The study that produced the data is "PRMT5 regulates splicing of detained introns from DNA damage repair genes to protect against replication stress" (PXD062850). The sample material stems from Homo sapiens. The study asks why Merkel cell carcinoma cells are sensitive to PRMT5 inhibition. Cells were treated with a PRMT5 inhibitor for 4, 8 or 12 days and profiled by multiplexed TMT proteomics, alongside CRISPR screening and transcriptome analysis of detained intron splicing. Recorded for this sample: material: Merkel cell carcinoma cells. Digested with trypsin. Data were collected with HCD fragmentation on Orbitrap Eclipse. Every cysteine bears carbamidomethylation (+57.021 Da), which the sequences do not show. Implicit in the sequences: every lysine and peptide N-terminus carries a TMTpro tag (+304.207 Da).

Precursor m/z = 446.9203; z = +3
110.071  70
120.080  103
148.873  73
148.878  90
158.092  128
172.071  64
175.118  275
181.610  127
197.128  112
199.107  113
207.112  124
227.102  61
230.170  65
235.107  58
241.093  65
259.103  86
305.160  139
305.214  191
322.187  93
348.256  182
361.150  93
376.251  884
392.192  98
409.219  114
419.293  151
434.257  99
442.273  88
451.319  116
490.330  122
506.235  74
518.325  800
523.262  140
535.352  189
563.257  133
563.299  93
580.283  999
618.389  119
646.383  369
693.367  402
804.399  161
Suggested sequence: AAAQIGNSFR [near certain, 99%]
Elemental formula: C52[13C]7H96N16[15N]2O17
Explained intensity: 81%
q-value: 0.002
From protein: Glycine--tRNA ligase (GARS1, P41250)
Organism: Homo sapiens
Measured neutral mass: 1337.739 Da
Cleavage: one end was not made by the enzyme
Peak assignments:
175.12  y1
322.19  y2
409.22  y3
523.26  y4
580.28  y5
693.37  y6
376.25  b1
518.33  b3
646.38  b4
158.09  y1-NH3
305.16  y2-NH3
392.19  y3-NH3
506.24  y4-NH3
563.26  y5-NH3
804.40  y7-NH3
348.26  a1
419.29  a2
490.33  a3
618.39  a4
172.07  int(GN)
207.11  int(SF-CO)
235.11  int(SF)
241.09  int(GNS-H2O)
259.10  int(GNS)
120.08  immonium F
305.21  whole tag